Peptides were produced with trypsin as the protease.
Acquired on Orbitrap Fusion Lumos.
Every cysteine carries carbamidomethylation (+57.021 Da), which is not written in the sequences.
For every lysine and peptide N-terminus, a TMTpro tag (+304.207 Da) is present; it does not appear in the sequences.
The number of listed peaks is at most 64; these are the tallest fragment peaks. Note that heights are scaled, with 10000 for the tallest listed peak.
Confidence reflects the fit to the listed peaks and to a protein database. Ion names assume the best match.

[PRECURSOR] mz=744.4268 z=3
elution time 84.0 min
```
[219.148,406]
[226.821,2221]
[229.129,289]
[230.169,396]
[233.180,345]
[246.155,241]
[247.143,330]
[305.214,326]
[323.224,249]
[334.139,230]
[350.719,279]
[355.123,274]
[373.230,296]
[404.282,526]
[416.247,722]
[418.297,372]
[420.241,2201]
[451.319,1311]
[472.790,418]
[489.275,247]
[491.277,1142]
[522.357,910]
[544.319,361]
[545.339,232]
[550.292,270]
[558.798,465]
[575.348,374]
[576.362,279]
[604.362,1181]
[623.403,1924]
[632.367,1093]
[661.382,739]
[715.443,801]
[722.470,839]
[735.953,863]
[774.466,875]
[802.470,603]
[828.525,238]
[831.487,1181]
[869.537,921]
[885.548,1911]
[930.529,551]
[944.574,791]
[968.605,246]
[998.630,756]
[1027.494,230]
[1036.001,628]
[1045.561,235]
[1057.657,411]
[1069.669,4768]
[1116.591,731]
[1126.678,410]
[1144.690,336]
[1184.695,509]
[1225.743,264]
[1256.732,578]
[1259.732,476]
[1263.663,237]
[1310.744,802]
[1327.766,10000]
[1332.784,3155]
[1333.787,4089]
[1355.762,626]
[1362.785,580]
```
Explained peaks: y1 +K (451.319), y2 +A (522.357), y3 +T (623.403), y4 +V (722.470), y5 +F (869.537), y6 +V (968.605), b1 +V (404.282), b3 +GN (575.348), b4 +G (632.367), b6 +IG (802.470), b7 +Q (930.529), b8 +N[+0.9840] (1045.561), b9 +A (1116.591), b10 +F (1263.663), intact tag (305.214)
Matches:
- VGNGIGQN[+0.9840]AFVFVTAK - 95%
Elemental formula: C90[13C]14H165N21[15N]4O28
Theoretical neutral mass: 2230.2607 Da
Mass error: -1.0 ppm
Share of listed intensity explained: 18%
Backbone bonds with an ion: 13 of 15
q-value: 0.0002
Organism: Bdellovibrio bacteriovorus
Observed mass: 2230.259 Da
Residues whose order the peaks leave open: G2-N3, I5-G6